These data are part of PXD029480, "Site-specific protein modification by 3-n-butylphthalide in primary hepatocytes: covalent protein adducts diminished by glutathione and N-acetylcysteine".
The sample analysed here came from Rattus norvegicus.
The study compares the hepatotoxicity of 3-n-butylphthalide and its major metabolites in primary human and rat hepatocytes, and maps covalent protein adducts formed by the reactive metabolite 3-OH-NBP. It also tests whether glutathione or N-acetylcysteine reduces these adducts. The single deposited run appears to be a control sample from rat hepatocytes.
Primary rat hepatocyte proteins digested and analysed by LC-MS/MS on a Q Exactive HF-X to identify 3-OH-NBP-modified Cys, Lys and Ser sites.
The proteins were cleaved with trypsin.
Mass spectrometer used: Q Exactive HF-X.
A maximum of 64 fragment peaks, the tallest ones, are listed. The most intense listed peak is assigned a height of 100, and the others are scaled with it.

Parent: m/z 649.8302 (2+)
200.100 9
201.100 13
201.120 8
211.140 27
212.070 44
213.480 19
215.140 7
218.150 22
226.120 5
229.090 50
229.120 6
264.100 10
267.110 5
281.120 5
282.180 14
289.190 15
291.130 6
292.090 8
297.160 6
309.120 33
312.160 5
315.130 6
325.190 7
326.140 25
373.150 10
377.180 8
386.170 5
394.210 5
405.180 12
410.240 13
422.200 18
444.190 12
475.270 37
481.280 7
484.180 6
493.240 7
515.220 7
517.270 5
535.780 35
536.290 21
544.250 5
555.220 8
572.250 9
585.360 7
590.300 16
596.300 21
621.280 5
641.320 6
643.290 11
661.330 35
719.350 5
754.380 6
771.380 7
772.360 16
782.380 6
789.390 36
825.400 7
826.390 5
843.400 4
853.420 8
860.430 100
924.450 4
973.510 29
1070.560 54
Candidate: NNPLAQADWAAK - 99%
PTMs: none; Calculated mass: 1297.6415 Da; Protein: Myosin-9 (Myh9, A0A8J8XU90); Position in protein: 18-29
Labelled peaks:
200.100 9 ?
201.100 13 a2
201.120 8 y2-NH3
211.140 27 ?
212.070 44 b2-NH3
213.480 19 ?
215.140 7 ?
218.150 22 y2
226.120 5 ?
229.090 50 b2
229.120 6 ?
264.100 10 ?
267.110 5 ?
281.120 5 ?
282.180 14 int PLA
289.190 15 y3
291.130 6 ?
292.090 8 ?
297.160 6 ?
309.120 33 b3-NH3
312.160 5 ?
315.130 6 int QAD
325.190 7 int NPL
326.140 25 b3
373.150 10 int ADW
377.180 8 ?
386.170 5 int AQAD
394.210 5 ?
405.180 12 ?
410.240 13 int PLAQ
422.200 18 b4-NH3
444.190 12 int ADWA
475.270 37 y4
481.280 7 int PLAQA
484.180 6 ?
493.240 7 b5-NH3
515.220 7 ?
517.270 5 ?
535.780 35 y10^2
536.290 21 ?
544.250 5 ?
555.220 8 ?
572.250 9 ?
585.360 7 ?
590.300 16 y5
596.300 21 int PLAQAD
621.280 5 ?
641.320 6 p-NH3^2
643.290 11 ?
661.330 35 y6
719.350 5 ?
754.380 6 ?
771.380 7 y7-H2O
772.360 16 y7-NH3
782.380 6 ?
789.390 36 y7
825.400 7 ?
826.390 5 ?
843.400 4 y8-NH3
853.420 8 ?
860.430 100 y8
924.450 4 ?
973.510 29 y9
1070.560 54 y10